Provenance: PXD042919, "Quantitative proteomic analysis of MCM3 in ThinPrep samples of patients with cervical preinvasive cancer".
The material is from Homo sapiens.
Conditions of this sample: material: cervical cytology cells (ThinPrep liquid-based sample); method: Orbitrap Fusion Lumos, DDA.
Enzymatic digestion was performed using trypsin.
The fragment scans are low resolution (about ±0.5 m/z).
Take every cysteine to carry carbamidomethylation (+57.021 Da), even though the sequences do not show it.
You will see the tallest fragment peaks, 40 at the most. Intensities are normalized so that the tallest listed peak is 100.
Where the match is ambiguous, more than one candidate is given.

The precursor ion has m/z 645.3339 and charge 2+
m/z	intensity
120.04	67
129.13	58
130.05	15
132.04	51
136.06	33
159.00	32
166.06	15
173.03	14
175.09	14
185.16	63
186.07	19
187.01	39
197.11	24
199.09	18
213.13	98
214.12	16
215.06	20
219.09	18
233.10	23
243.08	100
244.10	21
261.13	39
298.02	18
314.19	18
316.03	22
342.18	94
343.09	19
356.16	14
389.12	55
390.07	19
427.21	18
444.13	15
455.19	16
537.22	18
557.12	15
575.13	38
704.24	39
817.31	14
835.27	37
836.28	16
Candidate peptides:
1. VLELPYQGEEL: 0.99
Chemical formula: C59H92N12O20; Calculated mass: 1288.6551 Da; Precursor mass error: -1.4 ppm; Share of listed intensity explained: 50%; Bond coverage: 6 of 10; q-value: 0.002; Organism: Homo sapiens; Measured neutral mass: 1288.653 Da; Peptide ends: one end was not made by the enzyme
Peak assignments:
120.04	67	unknown
129.13	58	unknown
130.05	15	unknown
132.04	51	y1
136.06	33	Imm-Y
159.00	32	unknown
166.06	15	unknown
173.03	14	unknown
175.09	14	unknown
185.16	63	a2
186.07	19	unknown
187.01	39	unknown
197.11	24	unknown
199.09	18	unknown
213.13	98	b2
214.12	16	unknown
215.06	20	unknown
219.09	18	unknown
233.10	23	unknown
243.08	100	y2-H2O
244.10	21	unknown
261.13	39	y2
298.02	18	unknown
314.19	18	a3
316.03	22	unknown
342.18	94	b3
343.09	19	unknown
356.16	14	unknown
389.12	55	unknown
390.07	19	unknown
427.21	18	a4
444.13	15	unknown
455.19	16	b4
537.22	18	unknown
557.12	15	unknown
575.13	38	y5
704.24	39	unknown
817.31	14	y7-H2O
835.27	37	y7
836.28	16	y7+i